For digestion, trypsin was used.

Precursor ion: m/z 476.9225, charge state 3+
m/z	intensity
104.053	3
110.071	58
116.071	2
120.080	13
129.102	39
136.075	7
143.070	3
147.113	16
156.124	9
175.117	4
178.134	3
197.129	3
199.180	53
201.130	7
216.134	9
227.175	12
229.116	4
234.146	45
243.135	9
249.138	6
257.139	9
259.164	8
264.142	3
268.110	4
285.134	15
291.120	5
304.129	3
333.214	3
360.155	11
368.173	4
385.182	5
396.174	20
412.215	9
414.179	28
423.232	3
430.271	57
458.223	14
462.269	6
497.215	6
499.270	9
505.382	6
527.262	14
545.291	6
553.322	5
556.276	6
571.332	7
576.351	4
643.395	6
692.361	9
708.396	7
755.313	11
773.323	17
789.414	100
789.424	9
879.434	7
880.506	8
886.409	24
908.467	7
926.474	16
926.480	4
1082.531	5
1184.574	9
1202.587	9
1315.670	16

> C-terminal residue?
That is lysine (K).

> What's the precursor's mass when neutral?
Computed: 1427.746 Da. Method: (m/z − 1.00728) × 3.

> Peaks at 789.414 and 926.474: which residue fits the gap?
The observed gap, 137.060, agrees with the residue mass of histidine (H), 137.059.

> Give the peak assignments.
789.414 = y7, 110.071 = H immonium, 430.271 = y4, 199.180 = a2, 234.146 = y2, 129.102 = y1-H2O, 414.179 = internal EFH, 1315.670 = y11, 147.113 = y1, 926.474 = y8, 285.134 = internal FH, 527.262 = internal LEFH, 120.080 = F immonium, 227.175 = b2, 360.155 = internal PFD, 216.134 = y2-H2O, 257.139 = internal FH-CO, 1184.574 = y10-H2O, 243.135 = internal LE, 692.361 = y6, 1202.587 = y10, 908.467 = y8-H2O, 545.291 = y5, 497.215 = internal HPFD, 556.276 = internal PFDPV, 197.129 = internal PV, 333.214 = y3, 264.142 = y5-H2O²⁺

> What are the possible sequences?
1. LLEFHPFDPVSK (confidence 0.99)

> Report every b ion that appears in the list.
b2.